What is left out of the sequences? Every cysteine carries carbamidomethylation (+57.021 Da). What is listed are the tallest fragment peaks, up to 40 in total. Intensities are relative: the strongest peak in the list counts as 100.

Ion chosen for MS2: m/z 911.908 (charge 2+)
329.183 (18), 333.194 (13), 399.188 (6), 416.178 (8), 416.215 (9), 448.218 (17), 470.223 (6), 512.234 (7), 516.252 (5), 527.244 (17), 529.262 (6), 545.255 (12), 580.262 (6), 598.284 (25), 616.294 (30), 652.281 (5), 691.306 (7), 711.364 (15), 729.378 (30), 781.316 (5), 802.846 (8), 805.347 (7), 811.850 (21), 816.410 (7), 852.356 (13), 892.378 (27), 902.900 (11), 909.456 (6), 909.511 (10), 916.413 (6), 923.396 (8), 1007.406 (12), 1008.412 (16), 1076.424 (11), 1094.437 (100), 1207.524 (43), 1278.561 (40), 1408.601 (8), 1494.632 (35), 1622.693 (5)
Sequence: TVQSEAISDSNNEDWK
How sure: firm
PTMs: none
Explained intensity: 83%
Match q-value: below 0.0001
Neutral mass: 1821.801 Da
Peak assignments:
m/z 329.183: b3+
m/z 333.194: y2+
m/z 399.188: b4-NH3+
m/z 416.178: int(QSEA)
m/z 416.215: b4+
m/z 448.218: y3+
m/z 527.244: b5-H2O+
m/z 545.255: b5+
m/z 598.284: b6-H2O+
m/z 616.294: b6+
m/z 691.306: y5+
m/z 711.364: b7-H2O+
m/z 729.378: b7+
m/z 802.846: y14-H2O++
m/z 805.347: y6+
m/z 811.850: y14++
m/z 816.410: b8+
m/z 892.378: y7+
m/z 902.900: p-H2O++
m/z 1007.406: y8+
m/z 1076.424: y9-H2O+
m/z 1094.437: y9+
m/z 1207.524: y10+
m/z 1278.561: y11+
m/z 1494.632: y13+
m/z 1622.693: y14+

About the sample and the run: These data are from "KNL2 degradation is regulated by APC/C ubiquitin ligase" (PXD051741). Species of origin: Arabidopsis thaliana. Conditions of this sample: extract: IgG bead affinity purification, in-gel tryptic digest. The peptides result from digestion with trypsin. Data were collected on maXis.